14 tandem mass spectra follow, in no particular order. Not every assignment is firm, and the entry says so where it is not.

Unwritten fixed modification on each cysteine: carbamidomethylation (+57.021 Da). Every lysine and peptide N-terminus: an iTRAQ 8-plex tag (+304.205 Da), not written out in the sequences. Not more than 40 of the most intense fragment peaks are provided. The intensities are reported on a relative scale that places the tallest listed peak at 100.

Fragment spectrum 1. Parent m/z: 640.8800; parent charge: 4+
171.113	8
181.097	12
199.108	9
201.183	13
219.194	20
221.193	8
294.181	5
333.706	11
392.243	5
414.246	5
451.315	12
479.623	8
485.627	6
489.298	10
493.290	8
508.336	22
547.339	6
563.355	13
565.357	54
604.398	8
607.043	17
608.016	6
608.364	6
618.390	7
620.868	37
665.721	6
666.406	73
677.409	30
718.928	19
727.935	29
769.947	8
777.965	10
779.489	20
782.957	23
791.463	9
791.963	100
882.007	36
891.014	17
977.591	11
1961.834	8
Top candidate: STISKDLTQPTITGGK as its M+1 isotope (99%)
Calculated mass: 2558.5047 Da
Bonds covered: 12 of 15
Peaks accounted for: 171.113 (int PT-CO), 181.097 (int PT-H2O), 199.108 (int PT), 333.706 (y_4 2+), 392.243 (b_1), 451.315 (y_1), 489.298 (y_7 2+), 493.290 (b_2), 508.336 (y_2), 547.339 (y_3-H2O), 563.355 (b_5 2+), 565.357 (y_3), 620.868 (b_6 2+), 666.406 (y_4), 677.409 (b_7 2+), 718.928 (b_8-H2O 2+), 727.935 (b_8 2+), 779.489 (y_5), 782.957 (b_9-H2O 2+), 791.963 (b_9 2+), 882.007 (b_11-H2O 2+), 891.014 (b_11 2+), 977.591 (y_7)

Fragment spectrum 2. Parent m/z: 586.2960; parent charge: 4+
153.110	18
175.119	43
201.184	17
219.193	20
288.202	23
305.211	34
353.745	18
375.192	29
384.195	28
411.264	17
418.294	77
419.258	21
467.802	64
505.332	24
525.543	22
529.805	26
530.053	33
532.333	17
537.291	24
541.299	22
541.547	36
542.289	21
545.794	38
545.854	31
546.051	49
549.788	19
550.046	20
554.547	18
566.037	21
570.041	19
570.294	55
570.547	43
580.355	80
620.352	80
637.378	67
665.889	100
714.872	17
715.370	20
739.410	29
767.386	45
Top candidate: LSDM(+15.99)M(+15.99)GNS(+79.97)GVLDKVR (99%)
Calculated mass: 2341.1632 Da
Bonds covered: 10 of 14
Peaks accounted for: 175.119 (y_1), 305.211 (cleaved tag), 353.745 (y_3 2+), 411.264 (y_4 2+), 418.294 (b_1), 467.802 (y_5 2+), 505.332 (b_2), 545.854 (y_7 2+), 570.294 (precursor-CH4SO 4+), 570.547 (precursor-CH4SO 4+ isotope), 580.355 (y_8-H3PO4 2+), 620.352 (b_3), 637.378 (y_9-H3PO4 2+), 665.889 (y_10-H3PO4 2+), 714.872 (y_10 2+), 715.370 (y_10 2+ isotope), 739.410 (y_11-H3PO4 2+), 767.386 (b_4)

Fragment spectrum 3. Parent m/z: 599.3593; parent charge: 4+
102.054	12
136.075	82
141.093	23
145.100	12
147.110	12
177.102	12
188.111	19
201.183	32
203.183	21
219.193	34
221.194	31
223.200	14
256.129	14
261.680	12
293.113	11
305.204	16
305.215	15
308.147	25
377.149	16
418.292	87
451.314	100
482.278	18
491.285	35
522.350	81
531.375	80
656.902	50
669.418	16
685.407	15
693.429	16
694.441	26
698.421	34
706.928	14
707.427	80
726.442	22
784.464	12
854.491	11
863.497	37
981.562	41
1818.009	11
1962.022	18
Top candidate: IIYEGKTPGTGFAK (99%)
Calculated mass: 2393.4087 Da
Bonds covered: 10 of 13
Peaks accounted for: 102.054 (immonium E), 136.075 (immonium Y), 256.129 (int TPG), 261.680 (y_2 2+), 293.113 (int YE), 305.215 (cleaved tag), 418.292 (b_1), 451.314 (y_1), 482.278 (y_7-H2O 2+), 491.285 (y_7 2+), 522.350 (y_2), 531.375 (b_2), 656.902 (b_6 2+), 669.418 (y_3), 694.441 (b_3), 698.421 (b_7-H2O 2+), 707.427 (b_7 2+), 726.442 (y_4), 784.464 (b_9 2+), 854.491 (b_11-H2O 2+), 863.497 (b_11 2+), 981.562 (y_7)

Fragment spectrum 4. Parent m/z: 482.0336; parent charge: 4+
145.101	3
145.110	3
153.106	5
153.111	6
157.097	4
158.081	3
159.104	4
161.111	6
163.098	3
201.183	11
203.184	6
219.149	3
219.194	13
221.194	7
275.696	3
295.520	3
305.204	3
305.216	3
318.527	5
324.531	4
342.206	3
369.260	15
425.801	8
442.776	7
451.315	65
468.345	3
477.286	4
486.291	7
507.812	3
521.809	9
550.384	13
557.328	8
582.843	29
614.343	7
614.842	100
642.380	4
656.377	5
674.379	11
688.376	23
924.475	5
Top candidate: KM(+15.99)SAADFVK (99%)
Calculated mass: 1924.1220 Da
Bonds covered: 8 of 8
Peaks accounted for: 275.696 (y_2 2+), 305.216 (cleaved tag), 369.260 (b_1 2+), 442.776 (b_2 2+), 451.315 (y_1), 477.286 (b_3-H2O 2+), 486.291 (b_3 2+), 521.809 (b_4 2+), 550.384 (y_2), 557.328 (b_5 2+), 614.842 (b_6 2+), 642.380 (precursor 3+), 688.376 (b_7 2+)

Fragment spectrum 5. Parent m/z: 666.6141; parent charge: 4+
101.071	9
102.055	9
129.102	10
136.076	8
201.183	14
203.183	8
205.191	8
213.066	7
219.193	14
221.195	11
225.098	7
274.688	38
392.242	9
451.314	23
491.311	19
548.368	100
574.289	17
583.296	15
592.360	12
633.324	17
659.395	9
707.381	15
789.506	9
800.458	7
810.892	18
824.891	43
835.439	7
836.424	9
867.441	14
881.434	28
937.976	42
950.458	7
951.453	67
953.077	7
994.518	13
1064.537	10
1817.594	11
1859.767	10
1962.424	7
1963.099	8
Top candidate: SVTDEDLTAM(+15.99)AGHILLQPK (99%)
Calculated mass: 2662.4461 Da
Bonds covered: 13 of 18
Peaks accounted for: 101.071 (immonium Q), 102.055 (immonium E), 274.688 (y_2 2+), 392.242 (b_1), 451.314 (y_1), 491.311 (b_2), 548.368 (y_2), 592.360 (b_3), 659.395 (y_3-NH3), 707.381 (b_4), 789.506 (y_4), 800.458 (y_12 2+), 824.891 (b_13 2+), 836.424 (b_5), 881.434 (b_14 2+), 937.976 (b_15 2+), 951.453 (b_6), 994.518 (b_16 2+), 1064.537 (b_7)

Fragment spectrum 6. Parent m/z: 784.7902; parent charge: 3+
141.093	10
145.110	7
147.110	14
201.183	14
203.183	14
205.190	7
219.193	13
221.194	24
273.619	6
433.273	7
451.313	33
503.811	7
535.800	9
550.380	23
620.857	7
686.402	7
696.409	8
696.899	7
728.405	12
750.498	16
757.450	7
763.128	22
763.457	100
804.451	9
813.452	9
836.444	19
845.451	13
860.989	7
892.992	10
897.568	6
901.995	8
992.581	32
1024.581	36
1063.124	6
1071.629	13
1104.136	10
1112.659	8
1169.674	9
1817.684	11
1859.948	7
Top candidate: M(+15.99)GKELGSGAFSIVK (99%)
Calculated mass: 2351.3651 Da
Bonds covered: 8 of 13
Peaks accounted for: 451.313 (y_1), 535.800 (b_4 2+), 550.380 (y_2), 620.857 (b_6 2+), 728.405 (b_9 2+), 750.498 (y_4), 763.457 (precursor-CH4SO 3+), 836.444 (b_11-H2O 2+), 845.451 (b_11 2+), 892.992 (b_12-H2O 2+), 897.568 (y_5), 901.995 (b_12 2+), 1112.659 (y_8), 1169.674 (y_9)

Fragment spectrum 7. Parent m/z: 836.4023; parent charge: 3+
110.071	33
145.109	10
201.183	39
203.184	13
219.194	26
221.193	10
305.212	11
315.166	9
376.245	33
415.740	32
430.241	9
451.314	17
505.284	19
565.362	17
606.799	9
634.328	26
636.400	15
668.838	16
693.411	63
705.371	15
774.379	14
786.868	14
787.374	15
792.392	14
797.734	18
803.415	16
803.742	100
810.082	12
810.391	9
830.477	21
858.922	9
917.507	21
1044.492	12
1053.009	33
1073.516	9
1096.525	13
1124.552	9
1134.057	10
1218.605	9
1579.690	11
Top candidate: AEEAS(+79.97)LGEGSFQSHGANK (50%); alternatively AEEASLGEGS(+79.97)FQSHGANK (45%)
Localization is not certain.
Peaks accounted for, assuming the first: 110.071 (immonium H), 305.212 (cleaved tag), 376.245 (b_1), 415.740 (y_5 2+), 451.314 (y_1), 505.284 (b_2), 565.362 (y_2), 634.328 (b_3), 636.400 (y_3), 668.838 (y_10 2+), 693.411 (y_4), 705.371 (b_4), 774.379 (b_5-H3PO4), 803.742 (precursor-H3PO4 3+), 830.477 (y_5), 858.922 (b_14-H3PO4 2+), 917.507 (y_6), 1073.516 (b_8-H3PO4), 1579.690 (b_13-H3PO4)

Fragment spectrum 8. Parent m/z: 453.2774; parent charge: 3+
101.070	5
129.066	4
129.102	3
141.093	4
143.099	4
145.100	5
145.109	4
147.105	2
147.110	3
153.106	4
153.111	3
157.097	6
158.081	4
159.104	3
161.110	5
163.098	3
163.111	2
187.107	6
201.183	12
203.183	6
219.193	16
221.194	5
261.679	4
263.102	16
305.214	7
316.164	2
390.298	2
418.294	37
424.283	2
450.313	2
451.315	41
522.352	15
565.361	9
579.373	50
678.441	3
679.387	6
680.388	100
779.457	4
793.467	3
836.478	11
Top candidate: IFDVGAK (99%)
Calculated mass: 1356.8227 Da
Bonds covered: 6 of 6
Peaks accounted for: 101.070 (int GA-CO), 129.066 (int GA), 129.102 (int VG-CO), 157.097 (int VG), 261.679 (y_2 2+), 263.102 (int FD), 305.214 (cleaved tag), 390.298 (a_1), 418.294 (b_1), 451.315 (y_1), 522.352 (y_2), 565.361 (b_2), 579.373 (y_3), 678.441 (y_4), 680.388 (b_3), 779.457 (b_4), 793.467 (y_5), 836.478 (b_5)

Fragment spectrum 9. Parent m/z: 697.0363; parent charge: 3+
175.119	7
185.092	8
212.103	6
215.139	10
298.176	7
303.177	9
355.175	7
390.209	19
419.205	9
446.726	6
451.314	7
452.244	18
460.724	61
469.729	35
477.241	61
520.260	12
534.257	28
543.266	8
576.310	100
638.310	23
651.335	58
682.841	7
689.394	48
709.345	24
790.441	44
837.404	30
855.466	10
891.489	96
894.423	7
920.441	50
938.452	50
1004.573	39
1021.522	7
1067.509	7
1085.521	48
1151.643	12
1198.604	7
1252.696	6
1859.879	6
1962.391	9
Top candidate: M(+15.99)GEAQTFITTLVSSAGR (99%)
Calculated mass: 2088.0828 Da
Bonds covered: 14 of 16
Peaks accounted for: 175.119 (y_1), 215.139 (int IT), 303.177 (y_3), 390.209 (y_4), 452.244 (b_1), 477.241 (y_5), 576.310 (y_6), 638.310 (b_3), 689.394 (y_7), 709.345 (b_4), 790.441 (y_8), 837.404 (b_5), 891.489 (y_9), 920.441 (b_6-H2O), 938.452 (b_6), 1004.573 (y_10), 1021.522 (b_7-CH4SO), 1067.509 (b_7-H2O), 1085.521 (b_7), 1151.643 (y_11), 1198.604 (b_8), 1252.696 (y_12)

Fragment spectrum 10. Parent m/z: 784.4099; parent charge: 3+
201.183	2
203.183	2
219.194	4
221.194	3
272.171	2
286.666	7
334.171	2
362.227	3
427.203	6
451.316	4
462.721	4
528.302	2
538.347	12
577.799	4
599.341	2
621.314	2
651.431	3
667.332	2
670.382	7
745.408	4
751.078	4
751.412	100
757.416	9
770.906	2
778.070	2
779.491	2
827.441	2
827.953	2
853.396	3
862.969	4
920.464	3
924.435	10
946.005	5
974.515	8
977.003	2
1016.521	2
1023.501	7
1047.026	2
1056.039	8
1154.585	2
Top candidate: no peptide assigned

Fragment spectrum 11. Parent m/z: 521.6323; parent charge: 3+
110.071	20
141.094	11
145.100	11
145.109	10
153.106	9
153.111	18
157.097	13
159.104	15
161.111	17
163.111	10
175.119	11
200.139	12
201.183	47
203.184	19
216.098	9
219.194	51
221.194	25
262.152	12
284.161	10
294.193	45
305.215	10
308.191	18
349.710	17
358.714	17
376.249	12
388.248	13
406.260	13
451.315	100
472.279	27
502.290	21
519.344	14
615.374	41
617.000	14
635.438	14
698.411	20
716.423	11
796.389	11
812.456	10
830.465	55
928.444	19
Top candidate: AGS(+79.97)LTNLAK (99%)
Calculated mass: 1561.8690 Da
Bonds covered: 3 of 8
Peaks accounted for: 305.215 (cleaved tag), 376.249 (b_1), 451.315 (y_1), 502.290 (b_3-H3PO4), 615.374 (b_4-H3PO4), 635.438 (y_3), 716.423 (b_5-H3PO4), 796.389 (b_5-H2O), 830.465 (b_6-H3PO4), 928.444 (b_6)

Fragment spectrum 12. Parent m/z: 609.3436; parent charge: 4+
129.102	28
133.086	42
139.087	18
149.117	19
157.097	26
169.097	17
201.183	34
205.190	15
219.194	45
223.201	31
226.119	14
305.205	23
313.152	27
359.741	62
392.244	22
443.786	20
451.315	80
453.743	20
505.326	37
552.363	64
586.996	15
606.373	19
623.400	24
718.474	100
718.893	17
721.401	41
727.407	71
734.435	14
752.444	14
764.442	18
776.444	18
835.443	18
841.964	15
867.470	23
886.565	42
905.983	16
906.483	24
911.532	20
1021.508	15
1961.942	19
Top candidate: SLTDNADKLDEATK as its M+1 isotope (99%)
Calculated mass: 2432.3527 Da
Bonds covered: 13 of 13
Peaks accounted for: 392.244 (b_1), 451.315 (y_1), 505.326 (b_2), 552.363 (y_2), 606.373 (b_3), 623.400 (y_3), 718.893 (b_8-NH3 2+), 721.401 (b_4), 727.407 (b_8 2+), 734.435 (y_4-H2O), 752.444 (y_4), 764.442 (y_8 2+), 776.444 (int DKLD), 835.443 (b_5), 867.470 (y_5), 905.983 (b_11 2+), 906.483 (b_6), 1021.508 (b_7)

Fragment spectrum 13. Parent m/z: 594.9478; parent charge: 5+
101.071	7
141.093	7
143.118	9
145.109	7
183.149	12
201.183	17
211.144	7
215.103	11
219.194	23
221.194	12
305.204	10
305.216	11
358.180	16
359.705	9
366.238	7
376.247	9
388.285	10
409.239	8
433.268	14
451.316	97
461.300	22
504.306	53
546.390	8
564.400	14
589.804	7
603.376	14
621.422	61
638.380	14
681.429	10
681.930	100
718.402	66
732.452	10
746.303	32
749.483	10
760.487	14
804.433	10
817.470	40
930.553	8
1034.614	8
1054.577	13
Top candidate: AGAVDVIKPIM(+15.99)SEGDLQGLK as its M+1 isotope (85%); alternatively AGAVDVIKP(+15.99)IMSEGDLQGLK as its M+1 isotope (15%)
Localization is not certain.
Calculated mass: 2968.7035 Da
Bonds covered: 14 of 19
Peaks accounted for, assuming the first: 101.071 (immonium Q), 183.149 (int PI-CO), 211.144 (int PI), 215.103 (int VD), 305.216 (cleaved tag), 358.180 (int PIM(+15.99)), 376.247 (b_1), 433.268 (b_2), 451.316 (y_1), 504.306 (b_3), 546.390 (y_2-H2O), 564.400 (y_2), 603.376 (b_4), 621.422 (y_3), 681.930 (b_8 2+), 718.402 (b_5), 732.452 (y_4-NH3), 749.483 (y_4), 760.487 (int DVIK), 804.433 (y_12 2+), 817.470 (b_6), 930.553 (b_7), 1034.614 (y_7), 1054.577 (b_15 2+)

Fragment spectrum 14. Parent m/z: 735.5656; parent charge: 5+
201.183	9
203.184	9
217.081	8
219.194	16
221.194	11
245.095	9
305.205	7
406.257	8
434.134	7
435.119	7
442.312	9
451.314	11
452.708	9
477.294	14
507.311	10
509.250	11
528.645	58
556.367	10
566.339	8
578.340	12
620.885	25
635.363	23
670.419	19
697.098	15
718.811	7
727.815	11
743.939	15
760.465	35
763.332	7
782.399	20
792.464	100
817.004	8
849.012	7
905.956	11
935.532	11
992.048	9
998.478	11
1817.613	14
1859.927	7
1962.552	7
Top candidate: TATGM(+15.99)TDEEDTAM(+15.99)NGDLPM(+15.99)VEEVKK as its M+1 isotope (85%); alternatively TATGM(+15.99)TDEEDTAM(+15.99)NGDLP(+15.99)MVEEVKK as its M+1 isotope (5%); alternatively TATGM(+15.99)TDEEDTAM(+15.99)N(+0.98)GDLPM(+15.99)VEEVKK (5%)
Calculated mass: 3671.7984 Da
Bonds covered: 15 of 24
Peaks accounted for, assuming the first: 217.081 (int TD), 245.095 (int PM(+15.99)), 406.257 (b_1), 434.134 (int M(+15.99)NGD), 442.312 (y_2 2+), 451.314 (y_1), 477.294 (b_2), 528.645 (y_8 3+), 556.367 (y_4 2+), 566.339 (y_9 3+), 578.340 (b_3), 620.885 (y_5 2+), 635.363 (b_4), 670.419 (y_6 2+), 743.939 (y_7 2+), 760.465 (y_8-CH4SO 2+), 782.399 (b_5), 792.464 (y_8 2+), 817.004 (y_9-CH4SO 2+), 849.012 (y_9 2+), 992.048 (y_12 2+), 998.478 (b_7)

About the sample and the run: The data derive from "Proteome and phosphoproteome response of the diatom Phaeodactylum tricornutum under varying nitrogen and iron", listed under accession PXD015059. Organism(s): Phaeodactylum tricornutum. Analysis was carried out on LTQ Orbitrap Velos.